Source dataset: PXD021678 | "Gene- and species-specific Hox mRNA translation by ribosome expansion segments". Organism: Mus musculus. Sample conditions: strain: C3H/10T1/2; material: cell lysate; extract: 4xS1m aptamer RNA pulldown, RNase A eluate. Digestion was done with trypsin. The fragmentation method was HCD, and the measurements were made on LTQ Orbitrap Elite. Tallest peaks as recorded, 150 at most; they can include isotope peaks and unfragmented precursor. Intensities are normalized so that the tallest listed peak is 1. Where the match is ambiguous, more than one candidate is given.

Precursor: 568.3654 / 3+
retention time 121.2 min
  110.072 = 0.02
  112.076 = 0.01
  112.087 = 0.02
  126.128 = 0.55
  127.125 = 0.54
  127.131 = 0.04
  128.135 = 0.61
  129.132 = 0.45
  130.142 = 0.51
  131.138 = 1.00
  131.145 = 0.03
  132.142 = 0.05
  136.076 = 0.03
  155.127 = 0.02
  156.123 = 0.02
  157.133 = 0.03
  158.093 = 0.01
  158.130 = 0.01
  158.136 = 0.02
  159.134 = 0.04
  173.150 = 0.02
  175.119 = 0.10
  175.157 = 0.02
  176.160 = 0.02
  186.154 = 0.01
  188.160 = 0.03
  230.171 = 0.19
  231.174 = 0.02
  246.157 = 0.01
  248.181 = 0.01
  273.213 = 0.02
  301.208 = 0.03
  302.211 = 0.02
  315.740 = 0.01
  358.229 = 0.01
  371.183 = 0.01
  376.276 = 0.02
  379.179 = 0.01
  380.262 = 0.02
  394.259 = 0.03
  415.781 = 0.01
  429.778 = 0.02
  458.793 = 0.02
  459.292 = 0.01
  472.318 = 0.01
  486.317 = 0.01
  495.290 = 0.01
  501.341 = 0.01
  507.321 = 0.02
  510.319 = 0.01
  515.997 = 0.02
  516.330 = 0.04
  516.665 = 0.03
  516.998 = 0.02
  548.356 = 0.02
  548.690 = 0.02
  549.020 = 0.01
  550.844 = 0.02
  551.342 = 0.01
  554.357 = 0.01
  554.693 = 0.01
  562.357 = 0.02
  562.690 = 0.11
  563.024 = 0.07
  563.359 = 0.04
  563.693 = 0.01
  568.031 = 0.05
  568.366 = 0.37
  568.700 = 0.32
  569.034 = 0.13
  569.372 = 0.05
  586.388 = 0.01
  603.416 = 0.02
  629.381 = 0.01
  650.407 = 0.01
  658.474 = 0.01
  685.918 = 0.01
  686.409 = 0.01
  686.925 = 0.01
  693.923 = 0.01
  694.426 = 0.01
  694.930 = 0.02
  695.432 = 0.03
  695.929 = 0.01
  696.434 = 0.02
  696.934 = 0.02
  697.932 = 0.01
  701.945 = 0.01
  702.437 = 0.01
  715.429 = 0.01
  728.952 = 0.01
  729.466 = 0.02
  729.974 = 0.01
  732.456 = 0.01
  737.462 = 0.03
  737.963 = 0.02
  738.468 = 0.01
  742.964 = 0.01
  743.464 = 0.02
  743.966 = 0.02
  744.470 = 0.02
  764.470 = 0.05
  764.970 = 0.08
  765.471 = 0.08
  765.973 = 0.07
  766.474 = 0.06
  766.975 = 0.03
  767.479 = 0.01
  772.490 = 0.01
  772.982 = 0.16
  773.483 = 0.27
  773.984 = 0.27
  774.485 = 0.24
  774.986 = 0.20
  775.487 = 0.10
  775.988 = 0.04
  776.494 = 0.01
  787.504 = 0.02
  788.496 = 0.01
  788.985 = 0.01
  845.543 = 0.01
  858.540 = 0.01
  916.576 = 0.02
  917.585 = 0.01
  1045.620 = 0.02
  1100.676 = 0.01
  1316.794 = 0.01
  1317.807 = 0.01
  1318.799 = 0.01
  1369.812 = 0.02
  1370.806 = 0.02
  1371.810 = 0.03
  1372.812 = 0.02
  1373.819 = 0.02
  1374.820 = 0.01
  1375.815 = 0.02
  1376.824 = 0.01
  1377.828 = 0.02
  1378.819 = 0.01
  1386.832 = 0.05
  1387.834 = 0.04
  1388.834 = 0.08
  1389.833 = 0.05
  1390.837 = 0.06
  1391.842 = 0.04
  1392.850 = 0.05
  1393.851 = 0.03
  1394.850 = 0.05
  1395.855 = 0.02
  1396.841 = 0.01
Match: [TMT6plex]-AK[TMT6plex]EALEK[TMT6plex]AR
Confidence: 0.99
Other possibilities: none
Elemental formula: C67[13C]12H138N17[15N]3O20
Precursor error: +2.0 ppm
Matched intensity: 62%
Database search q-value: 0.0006
Protein match: Lupus La protein homolog (Ssb, P32067)
Precursor neutral mass: 1702.074 Da
Order taken from the database: none
Labelled peaks: 112.09: imm R-NH3; 126.13: reporter ion; 127.13: reporter ion; 127.13: reporter ion; 128.14: reporter ion; 129.13: reporter ion; 130.14: reporter ion; 131.14: reporter ion; 131.15: reporter ion; 132.14: reporter ion 13C; 158.09: y1-NH3; 175.12: y1; 230.17: tag ion; 231.17: tag ion 13C; 246.16: y2; 273.21: a1; 301.21: b1; 394.26: b3++; 429.78: b4++; 458.79: y6++; 459.29: y6++ 13C; 486.32: b5++; 550.84: b6++; 551.34: b6++ 13C; 562.36: parent-H2O+++; 562.69: parent-NH3+++; 563.02: parent-NH3+++ 13C; 563.36: parent-NH3+++ 13C2; 563.69: parent-NH3+++ 13C3; 568.37: parent+++; 568.70: parent+++ 13C; 569.03: parent+++ 13C2; 569.37: parent+++ 13C3; 586.39: y3-NH3; 603.42: y3; 658.47: b2; 701.95: y8++; 715.43: y4-NH3; 729.47: b7++; 729.97: b7++ 13C; 732.46: y4; 787.50: b3; 845.54: y5; 858.54: b4; 916.58: y6; 917.59: y6 13C; 1045.62: y7; 1100.68: b6